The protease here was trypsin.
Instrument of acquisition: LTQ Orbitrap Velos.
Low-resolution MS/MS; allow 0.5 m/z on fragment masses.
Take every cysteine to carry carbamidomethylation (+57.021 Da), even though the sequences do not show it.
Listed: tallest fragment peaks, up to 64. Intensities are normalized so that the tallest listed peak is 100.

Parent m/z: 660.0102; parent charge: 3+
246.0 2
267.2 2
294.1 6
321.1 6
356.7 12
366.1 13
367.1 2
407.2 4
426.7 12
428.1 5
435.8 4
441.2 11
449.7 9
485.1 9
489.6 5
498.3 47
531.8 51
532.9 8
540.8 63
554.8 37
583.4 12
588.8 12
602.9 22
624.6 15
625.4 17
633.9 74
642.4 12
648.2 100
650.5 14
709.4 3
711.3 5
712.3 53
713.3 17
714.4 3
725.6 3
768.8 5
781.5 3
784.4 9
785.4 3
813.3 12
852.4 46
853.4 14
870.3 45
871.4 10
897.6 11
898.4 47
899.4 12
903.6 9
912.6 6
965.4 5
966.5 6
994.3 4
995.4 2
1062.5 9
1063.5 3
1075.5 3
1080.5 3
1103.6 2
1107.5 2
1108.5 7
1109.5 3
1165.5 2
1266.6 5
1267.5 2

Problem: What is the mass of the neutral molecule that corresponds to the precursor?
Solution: Subtract 1.00728 from the m/z and multiply the result by 3: 1977.009 Da.

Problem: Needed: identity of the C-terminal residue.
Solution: Lysine, i.e. K.

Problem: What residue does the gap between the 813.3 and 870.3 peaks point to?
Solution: The residue matching the gap of 57.0 is glycine (G), residue mass 57.0.

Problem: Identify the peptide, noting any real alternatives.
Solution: VR[Label:13C(6)15N(4)]EEIFNPLGTPSQNMK[Label:13C(6)15N(2)]
Reliability: very high

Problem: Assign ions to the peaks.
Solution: 712.3 (y6), 356.7 (y6++), 813.3 (y7), 407.2 (y7++), 870.3 (y8), 435.8 (y8++), 1080.5 (y10), 540.8 (y10++), 784.4 (b6), 898.4 (b7), 449.7 (b7++), 498.3 (b8++), 1108.5 (b9), 554.8 (b9++), 1165.5 (b10), 583.4 (b10++), 1266.6 (b11), 633.9 (b11++), 912.6 (b16++), 426.7 (y8-H2O++), 965.4 (y9-H2O), 966.5 (y9-NH3), 1062.5 (y10-H2O), 531.8 (y10-H2O++), 588.8 (y11-H2O++), 903.6 (b16-H2O++), 713.3 (y6 isotope), 785.4 (b6 isotope), 871.4 (y8 isotope), 899.4 (b7 isotope), 1109.5 (b9 isotope), 1267.5 (b11 isotope)